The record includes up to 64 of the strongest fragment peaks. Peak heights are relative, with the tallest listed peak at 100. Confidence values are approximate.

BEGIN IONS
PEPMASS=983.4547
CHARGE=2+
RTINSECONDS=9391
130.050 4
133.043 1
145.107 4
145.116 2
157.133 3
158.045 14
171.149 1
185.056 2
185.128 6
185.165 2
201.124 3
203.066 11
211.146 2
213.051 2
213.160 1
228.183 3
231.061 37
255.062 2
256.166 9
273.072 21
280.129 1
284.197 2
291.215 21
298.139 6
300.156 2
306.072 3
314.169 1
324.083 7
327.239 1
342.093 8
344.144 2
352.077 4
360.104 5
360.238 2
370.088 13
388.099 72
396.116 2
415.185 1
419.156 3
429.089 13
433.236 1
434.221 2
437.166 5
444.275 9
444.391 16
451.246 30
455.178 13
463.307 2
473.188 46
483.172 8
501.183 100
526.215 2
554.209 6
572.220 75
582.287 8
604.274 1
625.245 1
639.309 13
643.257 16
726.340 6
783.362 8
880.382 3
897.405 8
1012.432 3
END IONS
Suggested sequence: [Acetyl]-DDDIAALVVDNGSGMC[Carbamidomethyl]K[iTRAQ4plex]
Assignment confidence: high
Modified residues: acetylation on the N-terminus, carbamidomethylation on C16 and an iTRAQ 4-plex tag on K17; Elemental formula: C77[13C]3H132N21[15N]O31S2; Calculated mass: 1964.8941 Da; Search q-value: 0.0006; Source protein: Actin, cytoplasmic 1 (ACTB, P60709); Precursor neutral mass: 1964.895 Da
What each peak is:
m/z 130.050: a(1)
m/z 133.043: immonium C(cam)
m/z 157.133: internal-IA-CO
m/z 158.045: b(1)
m/z 185.128: internal-IA
m/z 185.165: internal-LV-CO
m/z 203.066: internal-DD-CO
m/z 213.160: internal-LV
m/z 231.061: internal-DD
m/z 255.062: b(2)-H2O
m/z 256.166: internal-IAA
m/z 273.072: b(2)
m/z 284.197: internal-ALV
m/z 291.215: y(1)
m/z 300.156: internal-DIA
m/z 314.169: internal-VVD
m/z 344.144: internal-DDI
m/z 360.104: a(3)
m/z 370.088: b(3)-H2O
m/z 388.099: b(3)
m/z 415.185: internal-DDIA
m/z 433.236: y(2)-H2O
m/z 434.221: y(2)-NH3
m/z 451.246: y(2)
m/z 473.188: a(4)
m/z 483.172: b(4)-H2O
m/z 501.183: b(4)
m/z 554.209: b(5)-H2O
m/z 572.220: b(5)
m/z 582.287: y(3)
m/z 625.245: b(6)-H2O
m/z 639.309: y(4)
m/z 643.257: b(6)
m/z 726.340: y(5)
m/z 783.362: y(6)
m/z 880.382: y(7)-NH3
m/z 897.405: y(7)
m/z 1012.432: y(8)

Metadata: Sample species: Homo sapiens. iTRAQ 4-plex labelled peptides from HCT116 clones, SCX fractionation, reversed-phase LC-MS/MS on LTQ Orbitrap Velos with HCD (and CID) fragmentation. Experimental condition: strain: HCT116; material: cells; health: colorectal cancer; itraq mix: metastatic clone (116, 117) vs non-metastatic parent clone (114, 115). Protein cleavage by trypsin. Mass spectrometer used: LTQ Orbitrap Velos.